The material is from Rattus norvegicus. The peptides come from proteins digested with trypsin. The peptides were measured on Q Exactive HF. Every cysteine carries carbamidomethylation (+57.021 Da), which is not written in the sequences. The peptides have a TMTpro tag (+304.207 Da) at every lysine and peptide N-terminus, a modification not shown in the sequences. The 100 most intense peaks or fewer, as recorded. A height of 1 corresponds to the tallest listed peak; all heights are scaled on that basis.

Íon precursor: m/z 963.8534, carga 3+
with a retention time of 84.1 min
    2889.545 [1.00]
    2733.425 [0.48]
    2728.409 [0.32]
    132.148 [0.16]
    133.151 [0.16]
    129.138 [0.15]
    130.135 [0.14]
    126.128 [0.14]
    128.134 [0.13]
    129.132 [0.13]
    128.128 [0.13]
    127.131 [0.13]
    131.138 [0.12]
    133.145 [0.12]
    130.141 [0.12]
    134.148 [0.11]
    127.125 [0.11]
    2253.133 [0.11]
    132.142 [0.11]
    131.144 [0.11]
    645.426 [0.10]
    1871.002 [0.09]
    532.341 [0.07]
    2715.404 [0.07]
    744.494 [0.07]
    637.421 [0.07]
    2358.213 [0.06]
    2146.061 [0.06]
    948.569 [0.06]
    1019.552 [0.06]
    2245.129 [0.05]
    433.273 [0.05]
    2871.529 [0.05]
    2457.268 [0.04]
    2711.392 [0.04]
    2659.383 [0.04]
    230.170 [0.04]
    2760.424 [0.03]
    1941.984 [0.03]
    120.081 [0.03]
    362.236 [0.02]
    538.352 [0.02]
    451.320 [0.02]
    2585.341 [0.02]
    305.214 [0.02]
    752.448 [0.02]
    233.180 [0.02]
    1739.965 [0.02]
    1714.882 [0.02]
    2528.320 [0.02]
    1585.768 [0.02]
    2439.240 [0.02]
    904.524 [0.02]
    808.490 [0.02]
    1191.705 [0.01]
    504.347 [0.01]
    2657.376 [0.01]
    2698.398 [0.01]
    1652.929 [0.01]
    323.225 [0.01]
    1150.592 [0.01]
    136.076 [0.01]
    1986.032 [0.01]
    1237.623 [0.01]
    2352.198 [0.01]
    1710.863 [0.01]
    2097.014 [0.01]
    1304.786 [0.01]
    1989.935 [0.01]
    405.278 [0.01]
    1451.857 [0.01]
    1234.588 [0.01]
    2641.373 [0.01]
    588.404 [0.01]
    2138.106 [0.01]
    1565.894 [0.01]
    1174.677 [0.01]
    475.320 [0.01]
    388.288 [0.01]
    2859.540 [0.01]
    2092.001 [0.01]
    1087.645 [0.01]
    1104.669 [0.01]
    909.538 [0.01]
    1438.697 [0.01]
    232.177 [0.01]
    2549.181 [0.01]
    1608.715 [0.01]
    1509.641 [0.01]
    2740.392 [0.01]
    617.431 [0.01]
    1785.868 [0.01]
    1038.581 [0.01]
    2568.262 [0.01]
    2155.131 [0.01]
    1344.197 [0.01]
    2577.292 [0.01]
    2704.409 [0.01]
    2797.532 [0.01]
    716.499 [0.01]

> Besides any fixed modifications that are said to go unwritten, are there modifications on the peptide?
No modification to report.

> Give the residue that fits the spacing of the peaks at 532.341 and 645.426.
They sit 113.085 apart, and that matches leucine or isoleucine (L/I) (residue mass 113.084).

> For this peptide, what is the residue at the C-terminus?
K, lysine.

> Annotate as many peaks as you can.
y1 at 451.32, y2 at 538.35, y3 at 637.42, y4 at 752.45, y6 at 948.57, y7 at 1104.67, y8 at 1191.71, y9 at 1304.79, y10 at 1451.86, y11 at 1565.89, y12 at 1652.93, y13 at 1739.97, y14 at 1871.00, y15 at 1986.03, y16 at 2146.06, y17 at 2245.13, y18 at 2358.21, y19 at 2457.27, y20 at 2528.32, b1 at 362.24, b2 at 433.27, b3 at 532.34, b4 at 645.43, b5 at 744.49, b6 at 904.52, b7 at 1019.55, b8 at 1150.59, b9 at 1237.62, b11 at 1438.70, b12 at 1585.77, b15 at 1941.98, b17 at 2138.11, b18 at 2253.13, b19 at 2352.20, b20 at 2439.24, y7-NH3 at 1087.65, y8-NH3 at 1174.68, a2 at 405.28, a3 at 504.35, a4 at 617.43, a5 at 716.50, parent at 2889.55, imm(F) at 120.08, whole tag at 305.21, tag reporter at 126.13, tag reporter at 127.13, tag reporter at 127.13, tag reporter at 128.13, tag reporter at 128.13, tag reporter at 129.13, tag reporter at 129.14, tag reporter at 130.14, tag reporter at 130.14, tag reporter at 131.14, tag reporter at 131.14, tag reporter at 132.14, tag reporter at 132.15, tag reporter at 133.15, tag reporter at 133.15, tag reporter at 134.15

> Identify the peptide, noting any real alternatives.
GAVLVCDMSSNFLSRPVDVSK
ID confidence: high, 99%

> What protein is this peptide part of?
Phosphoserine aminotransferase (Psat1, A0A0G2KAC0), residues 170 to 190.

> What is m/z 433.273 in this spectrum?
What appears at m/z 433.273 is b2, namely the first 2 residues (GA), charge 1+.